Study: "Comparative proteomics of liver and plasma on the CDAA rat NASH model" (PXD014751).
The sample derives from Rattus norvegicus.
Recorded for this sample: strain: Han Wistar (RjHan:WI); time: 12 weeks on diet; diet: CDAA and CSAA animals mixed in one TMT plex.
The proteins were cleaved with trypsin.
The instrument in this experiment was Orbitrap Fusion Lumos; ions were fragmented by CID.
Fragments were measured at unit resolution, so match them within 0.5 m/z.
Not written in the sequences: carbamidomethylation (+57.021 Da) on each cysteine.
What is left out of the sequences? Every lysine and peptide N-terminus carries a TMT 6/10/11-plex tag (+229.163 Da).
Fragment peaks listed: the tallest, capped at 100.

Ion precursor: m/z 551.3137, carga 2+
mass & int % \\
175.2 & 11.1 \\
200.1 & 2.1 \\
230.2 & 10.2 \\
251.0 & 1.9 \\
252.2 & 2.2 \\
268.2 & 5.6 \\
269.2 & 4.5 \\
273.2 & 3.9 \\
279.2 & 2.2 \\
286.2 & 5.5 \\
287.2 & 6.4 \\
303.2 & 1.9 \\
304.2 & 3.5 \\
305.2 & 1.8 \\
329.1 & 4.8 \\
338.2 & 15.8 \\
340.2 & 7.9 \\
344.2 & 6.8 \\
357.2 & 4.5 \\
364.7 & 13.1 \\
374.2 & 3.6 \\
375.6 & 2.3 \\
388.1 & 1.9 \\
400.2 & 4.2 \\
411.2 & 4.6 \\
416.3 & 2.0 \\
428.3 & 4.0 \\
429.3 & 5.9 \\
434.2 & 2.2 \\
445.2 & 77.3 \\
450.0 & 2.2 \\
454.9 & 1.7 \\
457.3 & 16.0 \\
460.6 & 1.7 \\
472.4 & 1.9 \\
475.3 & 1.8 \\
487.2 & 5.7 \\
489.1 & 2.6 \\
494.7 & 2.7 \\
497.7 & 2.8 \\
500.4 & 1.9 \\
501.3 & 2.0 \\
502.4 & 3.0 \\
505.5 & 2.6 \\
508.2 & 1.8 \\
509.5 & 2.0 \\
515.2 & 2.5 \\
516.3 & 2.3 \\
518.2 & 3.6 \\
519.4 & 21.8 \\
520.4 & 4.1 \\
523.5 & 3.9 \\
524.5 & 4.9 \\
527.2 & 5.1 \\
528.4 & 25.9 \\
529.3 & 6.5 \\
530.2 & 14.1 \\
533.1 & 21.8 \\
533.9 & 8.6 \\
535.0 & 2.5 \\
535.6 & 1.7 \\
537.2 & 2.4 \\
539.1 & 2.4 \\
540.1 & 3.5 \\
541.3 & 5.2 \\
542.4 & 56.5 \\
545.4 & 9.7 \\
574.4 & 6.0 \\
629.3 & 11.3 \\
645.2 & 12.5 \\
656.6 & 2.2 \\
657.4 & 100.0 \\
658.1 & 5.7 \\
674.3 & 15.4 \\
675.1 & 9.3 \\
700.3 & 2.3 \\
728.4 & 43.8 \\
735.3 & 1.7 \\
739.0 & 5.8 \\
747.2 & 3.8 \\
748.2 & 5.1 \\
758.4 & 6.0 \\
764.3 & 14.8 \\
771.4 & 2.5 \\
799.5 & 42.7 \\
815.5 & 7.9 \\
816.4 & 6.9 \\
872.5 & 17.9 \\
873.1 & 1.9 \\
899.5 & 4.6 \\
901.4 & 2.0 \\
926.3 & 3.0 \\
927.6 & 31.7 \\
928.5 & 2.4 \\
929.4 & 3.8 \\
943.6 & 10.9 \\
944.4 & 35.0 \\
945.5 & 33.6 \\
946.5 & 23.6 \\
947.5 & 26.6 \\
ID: GGLAEAAQR
Conf.: 99%
Modifications: only the fixed ones | Monoisotopic mass: 1100.6141 Da | Organism: Rattus norvegicus | Precursor neutral mass: 1100.613 Da | Order taken from the database: none
Identified fragments:
  175.2 y1
  303.2 y2
  374.2 y3
  445.2 y4
  574.4 y5
  645.2 y6
  758.4 y7
  815.5 y8
  287.2 b1
  344.2 b2
  457.3 b3
  528.4 b4
  657.4 b5
  728.4 b6
  799.5 b7
  927.6 b8
  286.2 y2-17
  357.2 y3-17
  429.3 a3
  771.4 a7
  899.5 a8
  542.4 parent-18^2
  529.3 b4+i
  928.5 b8+i